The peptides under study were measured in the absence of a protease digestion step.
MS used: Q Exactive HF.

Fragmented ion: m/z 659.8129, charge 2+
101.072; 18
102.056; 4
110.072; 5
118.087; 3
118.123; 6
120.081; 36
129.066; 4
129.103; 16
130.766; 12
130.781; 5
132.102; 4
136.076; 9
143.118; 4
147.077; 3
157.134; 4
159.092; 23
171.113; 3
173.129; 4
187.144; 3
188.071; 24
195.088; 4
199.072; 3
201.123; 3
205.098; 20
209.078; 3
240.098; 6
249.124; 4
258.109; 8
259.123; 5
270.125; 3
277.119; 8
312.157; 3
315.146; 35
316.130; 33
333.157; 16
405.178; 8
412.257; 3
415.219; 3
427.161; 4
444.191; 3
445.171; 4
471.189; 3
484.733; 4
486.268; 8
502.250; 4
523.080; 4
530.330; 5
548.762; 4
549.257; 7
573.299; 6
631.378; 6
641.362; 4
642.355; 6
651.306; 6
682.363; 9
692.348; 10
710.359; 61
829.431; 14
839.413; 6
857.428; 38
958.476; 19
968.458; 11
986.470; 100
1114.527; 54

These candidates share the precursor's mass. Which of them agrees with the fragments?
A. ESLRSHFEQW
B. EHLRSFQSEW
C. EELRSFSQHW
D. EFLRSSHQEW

It is A, ESLRSHFEQW. Count the b and y ions that match: 8 for A, 2 for B, 2 for C and 4 for D.

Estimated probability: 99%
Interpreted peaks:
101.072,immonium Q
102.056,a1
110.072,immonium H
120.081,immonium F
159.092,immonium W
173.129,internal SL-CO
199.072,b2-H2O
201.123,internal SL
205.098,y1
240.098,internal EQ-H2O
249.124,internal FE-CO
258.109,internal EQ
277.119,internal FE
312.157,b3-H2O
315.146,y2-H2O
316.130,y2-NH3
333.157,y2
405.178,internal FEQ
444.191,y3-H2O
445.171,y3-NH3
484.733,b8-H2O^2+
486.268,b4
548.762,b9-H2O^2+
549.257,b9-NH3^2+
573.299,b5
651.306,precursor-NH3^2+
682.363,a6
692.348,b6-H2O
710.359,b6
829.431,a7
839.413,b7-H2O
857.428,b7
958.476,a8
968.458,b8-H2O
986.470,b8
1114.527,b9